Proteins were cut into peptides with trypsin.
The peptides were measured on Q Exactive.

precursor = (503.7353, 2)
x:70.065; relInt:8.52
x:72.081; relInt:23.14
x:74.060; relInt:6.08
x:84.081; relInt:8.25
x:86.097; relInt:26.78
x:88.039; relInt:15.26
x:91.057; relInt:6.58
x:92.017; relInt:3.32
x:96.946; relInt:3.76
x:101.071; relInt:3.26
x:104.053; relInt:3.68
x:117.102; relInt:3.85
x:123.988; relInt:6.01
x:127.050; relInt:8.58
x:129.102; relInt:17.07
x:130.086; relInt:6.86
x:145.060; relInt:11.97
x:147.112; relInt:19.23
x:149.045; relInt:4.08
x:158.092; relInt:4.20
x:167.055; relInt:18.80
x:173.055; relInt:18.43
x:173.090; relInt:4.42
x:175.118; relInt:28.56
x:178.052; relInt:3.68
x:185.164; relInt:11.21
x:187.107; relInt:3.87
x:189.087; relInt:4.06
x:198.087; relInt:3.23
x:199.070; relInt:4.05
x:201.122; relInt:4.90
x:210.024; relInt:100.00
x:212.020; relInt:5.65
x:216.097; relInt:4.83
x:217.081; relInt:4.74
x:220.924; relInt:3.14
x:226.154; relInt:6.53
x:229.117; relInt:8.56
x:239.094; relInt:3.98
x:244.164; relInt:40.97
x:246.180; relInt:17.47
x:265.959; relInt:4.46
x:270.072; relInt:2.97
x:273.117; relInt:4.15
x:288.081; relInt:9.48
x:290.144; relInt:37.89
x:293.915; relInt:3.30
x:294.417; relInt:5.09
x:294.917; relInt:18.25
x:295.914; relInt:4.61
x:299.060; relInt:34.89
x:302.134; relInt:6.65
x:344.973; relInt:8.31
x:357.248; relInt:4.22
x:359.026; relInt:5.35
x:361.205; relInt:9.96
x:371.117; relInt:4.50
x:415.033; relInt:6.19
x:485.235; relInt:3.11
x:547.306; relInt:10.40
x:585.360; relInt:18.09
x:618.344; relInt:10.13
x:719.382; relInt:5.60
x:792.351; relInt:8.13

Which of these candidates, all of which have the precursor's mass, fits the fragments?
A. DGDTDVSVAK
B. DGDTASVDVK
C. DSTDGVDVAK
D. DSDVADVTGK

Chosen: B (DGDTASVDVK). Compare the matched b and y ions: 5 for A, 7 for B, 1 for C and 1 for D.

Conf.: 0.99
Interpreted peaks:
147.112 → y1
246.180 → y2
361.205 → y3
547.306 → y5
618.344 → y6
173.055 → b2
288.081 → b3
129.102 → y1-H2O
130.086 → y1-NH3
270.072 → b3-H2O
371.117 → b4-H2O
88.039 → a1
145.060 → a2
302.134 → internal SVD
72.081 → imm V
74.060 → imm T
84.081 → imm K-NH3